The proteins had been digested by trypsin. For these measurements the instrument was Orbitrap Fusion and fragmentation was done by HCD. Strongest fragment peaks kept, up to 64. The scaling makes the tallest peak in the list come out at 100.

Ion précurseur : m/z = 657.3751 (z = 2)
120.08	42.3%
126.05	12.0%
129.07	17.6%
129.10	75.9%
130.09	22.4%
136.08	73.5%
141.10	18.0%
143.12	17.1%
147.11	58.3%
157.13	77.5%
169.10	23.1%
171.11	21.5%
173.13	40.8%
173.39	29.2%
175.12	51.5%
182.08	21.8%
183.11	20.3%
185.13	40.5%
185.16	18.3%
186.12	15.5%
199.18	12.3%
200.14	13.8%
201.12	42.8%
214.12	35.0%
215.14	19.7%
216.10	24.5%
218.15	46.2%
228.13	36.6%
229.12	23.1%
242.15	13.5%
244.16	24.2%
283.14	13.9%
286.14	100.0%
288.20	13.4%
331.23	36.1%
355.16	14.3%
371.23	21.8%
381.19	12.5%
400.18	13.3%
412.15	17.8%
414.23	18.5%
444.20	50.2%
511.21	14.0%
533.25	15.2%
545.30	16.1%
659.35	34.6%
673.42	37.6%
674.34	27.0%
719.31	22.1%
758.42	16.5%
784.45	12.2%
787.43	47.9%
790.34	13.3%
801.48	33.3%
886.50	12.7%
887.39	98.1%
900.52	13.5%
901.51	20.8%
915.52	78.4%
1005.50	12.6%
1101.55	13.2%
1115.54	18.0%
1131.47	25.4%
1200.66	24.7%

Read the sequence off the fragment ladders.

The 2+ precursor ion, m/z 657.3751, has neutral mass 1312.736 Da.

y ladder, read from the C-terminal end, beginning with water plus a proton (19.018):
y1 147.11: +128.09 = K
y2 218.15: +71.04 = A
y3 331.23: +113.08 = L/I
y? 673.42: +342.19 = tentatively R + W, order unknown
y? 801.48: +128.06 = Q
y? 915.52: +114.04 = N
y? 1200.66: +285.14 = tentatively E + R, or V + W, order unknown
Delta mass, final y ion to intact peptide (MH+): 113.08 = L/I

b ions, from the N-terminus, starting at a proton (1.007):
b2 171.11: +170.10 = tentatively A + V, or G + L/I, order unknown
b3 286.14: +115.03 = D

Given the precursor mass, the b ion at 171.11 and the y ion at 1200.66 break bonds that are 57.02 apart: G
Given the precursor mass, the b ion at 286.14 and the y ion at 915.52 break bonds that are 113.09 apart: L/I

The steps fix LGDLNQ<gap 342.19>LAK, where a mass stands for residues that they leave open. Any L could be I.

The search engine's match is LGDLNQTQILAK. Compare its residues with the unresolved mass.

342.19 = TQI (calculated 342.190)
The peptide's calculated mass is 1312.735 Da.

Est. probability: 99%
Fragment matches:
- 129.10: y1-H2O+
- 130.09: y1-NH3+
- 143.12: a2+
- 147.11: y1+
- 171.11: b2+
- 200.14: y2-H2O+
- 201.12: y2-NH3+
- 218.15: y2+
- 286.14: b3+
- 331.23: y3+
- 400.18: int(GDLN)
- 673.42: y6+
- 784.45: y7-NH3+
- 801.48: y7+
- 915.52: y8+
- 1200.66: y11+